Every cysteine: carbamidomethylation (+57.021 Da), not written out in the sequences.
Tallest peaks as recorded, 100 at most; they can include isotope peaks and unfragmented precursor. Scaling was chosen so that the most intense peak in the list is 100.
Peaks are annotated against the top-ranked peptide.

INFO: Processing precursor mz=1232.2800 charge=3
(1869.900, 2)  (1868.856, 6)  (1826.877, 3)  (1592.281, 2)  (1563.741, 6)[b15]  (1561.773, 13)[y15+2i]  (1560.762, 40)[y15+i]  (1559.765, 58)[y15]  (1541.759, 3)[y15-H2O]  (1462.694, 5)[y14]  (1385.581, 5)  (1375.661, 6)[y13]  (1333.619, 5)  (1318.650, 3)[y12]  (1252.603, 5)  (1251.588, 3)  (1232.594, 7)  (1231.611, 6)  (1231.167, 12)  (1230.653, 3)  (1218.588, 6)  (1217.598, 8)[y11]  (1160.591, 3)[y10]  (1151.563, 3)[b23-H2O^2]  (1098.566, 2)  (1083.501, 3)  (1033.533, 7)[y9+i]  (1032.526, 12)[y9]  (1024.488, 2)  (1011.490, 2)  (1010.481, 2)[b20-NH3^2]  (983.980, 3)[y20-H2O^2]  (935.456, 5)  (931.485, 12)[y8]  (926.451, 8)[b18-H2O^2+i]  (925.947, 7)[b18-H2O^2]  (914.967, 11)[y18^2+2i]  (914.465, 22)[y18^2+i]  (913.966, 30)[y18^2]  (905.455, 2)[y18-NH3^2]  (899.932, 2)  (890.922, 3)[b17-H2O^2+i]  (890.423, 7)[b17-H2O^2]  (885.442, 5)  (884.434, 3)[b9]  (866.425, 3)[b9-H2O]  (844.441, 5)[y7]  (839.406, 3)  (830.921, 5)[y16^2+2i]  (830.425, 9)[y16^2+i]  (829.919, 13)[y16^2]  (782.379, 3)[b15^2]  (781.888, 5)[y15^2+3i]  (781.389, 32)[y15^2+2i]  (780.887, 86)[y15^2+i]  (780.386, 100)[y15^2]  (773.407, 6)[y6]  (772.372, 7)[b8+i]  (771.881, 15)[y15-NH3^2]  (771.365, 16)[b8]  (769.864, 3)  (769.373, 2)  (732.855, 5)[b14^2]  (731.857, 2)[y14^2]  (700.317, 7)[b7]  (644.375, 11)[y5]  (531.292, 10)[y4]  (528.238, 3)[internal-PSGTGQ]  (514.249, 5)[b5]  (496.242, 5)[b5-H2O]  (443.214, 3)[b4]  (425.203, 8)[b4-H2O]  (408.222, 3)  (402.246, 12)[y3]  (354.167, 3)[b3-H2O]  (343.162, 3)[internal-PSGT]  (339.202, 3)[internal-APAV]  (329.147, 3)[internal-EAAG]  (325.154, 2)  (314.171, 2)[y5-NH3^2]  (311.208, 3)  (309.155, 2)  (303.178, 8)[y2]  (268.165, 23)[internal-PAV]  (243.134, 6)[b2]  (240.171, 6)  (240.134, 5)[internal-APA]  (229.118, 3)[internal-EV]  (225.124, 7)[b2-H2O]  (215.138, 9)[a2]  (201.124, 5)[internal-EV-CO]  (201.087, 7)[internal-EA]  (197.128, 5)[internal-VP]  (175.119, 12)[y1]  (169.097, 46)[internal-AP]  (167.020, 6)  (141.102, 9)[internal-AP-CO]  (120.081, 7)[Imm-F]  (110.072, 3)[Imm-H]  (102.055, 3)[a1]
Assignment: EIEAAGEALQSVHEVFSAPAVPSGTGQTSAELEVQR
ID confidence: very high, 99%
PTMs: none; Calculated monoisotopic mass: 3693.8122 Da; Precursor mass error: +1.6 ppm; Neutral mass: 3693.818 Da; Stretches of unproven order: E1-I2, E3-A4, G6-E7, Q10-E14, F16-A18, P19-A20

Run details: Organism(s): Homo sapiens. Experimental condition: material: prostate tissue, formalin-fixed paraffin-embedded; method: Super-SILAC spike-in standard, SAX fractionation, Q Exactive; extract: whole cell protein extract, FASP digest. How were the ions fragmented? By HCD.